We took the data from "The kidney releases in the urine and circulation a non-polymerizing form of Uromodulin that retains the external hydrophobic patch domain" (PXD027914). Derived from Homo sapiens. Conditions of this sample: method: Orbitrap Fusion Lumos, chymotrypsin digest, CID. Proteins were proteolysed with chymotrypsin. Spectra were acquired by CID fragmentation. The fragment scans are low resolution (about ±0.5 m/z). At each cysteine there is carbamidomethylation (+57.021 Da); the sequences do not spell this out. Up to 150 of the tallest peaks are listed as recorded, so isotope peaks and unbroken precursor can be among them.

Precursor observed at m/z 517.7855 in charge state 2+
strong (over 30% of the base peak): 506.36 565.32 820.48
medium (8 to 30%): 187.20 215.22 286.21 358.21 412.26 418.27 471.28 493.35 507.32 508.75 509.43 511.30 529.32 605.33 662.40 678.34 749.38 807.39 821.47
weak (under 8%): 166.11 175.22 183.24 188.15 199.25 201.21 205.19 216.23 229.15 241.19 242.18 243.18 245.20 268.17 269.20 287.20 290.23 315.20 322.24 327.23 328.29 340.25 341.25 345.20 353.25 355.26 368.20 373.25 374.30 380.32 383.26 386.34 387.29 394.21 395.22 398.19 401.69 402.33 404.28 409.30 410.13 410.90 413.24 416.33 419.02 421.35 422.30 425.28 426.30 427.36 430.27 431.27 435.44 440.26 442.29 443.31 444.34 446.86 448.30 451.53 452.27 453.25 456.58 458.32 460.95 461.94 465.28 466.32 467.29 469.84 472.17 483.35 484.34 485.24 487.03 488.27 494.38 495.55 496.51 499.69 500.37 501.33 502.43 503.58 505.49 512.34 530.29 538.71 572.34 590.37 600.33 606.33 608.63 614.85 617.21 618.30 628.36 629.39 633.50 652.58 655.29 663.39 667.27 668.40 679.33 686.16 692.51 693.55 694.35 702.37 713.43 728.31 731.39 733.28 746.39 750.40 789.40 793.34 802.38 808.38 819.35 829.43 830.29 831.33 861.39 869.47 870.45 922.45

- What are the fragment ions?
  409.30 [y3 +SRF]; 506.36 [y4 +P]; 605.33 [y5 +V]; 662.40 [y6 +G]; 749.38 [y7 +S]; 820.48 [y8 +A]; 410.90 [y8^2]; 215.22 [b2 +TL]; 286.21 [b3 +A]; 373.25 [b4 +S]; 430.27 [b5 +G]; 529.32 [b6 +V]; 869.47 [b9 +PSR]; 802.38 [y8-H2O]; 355.26 [b4-H2O]; 412.26 [b5-H2O]; 511.30 [b6-H2O]; 187.20 [a2]; 501.33 [a6]; 508.75 [prec-H2O^2]; 374.30 [b4+i]; 410.13 [y3+i]; 413.24 [b5-H2O+i]; 431.27 [b5+i]; 507.32 [y4+i]; 512.34 [b6-H2O+i]; 530.29 [b6+i]; 606.33 [y5+i]; 663.39 [y6+i]; 750.40 [y7+i]; 821.47 [y8+i]; 870.45 [b9+i]

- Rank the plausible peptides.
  {"TLASGVPSRF": 0.99}

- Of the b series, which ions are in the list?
  b2, b3, b4, b5, b6 and b9.

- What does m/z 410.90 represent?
  The ion observed at m/z 410.90 is y8^2. It represents the last 8 residues (ASGVPSRF), charge 2+.

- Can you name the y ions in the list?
  y3, y4, y5, y6, y7 and y8.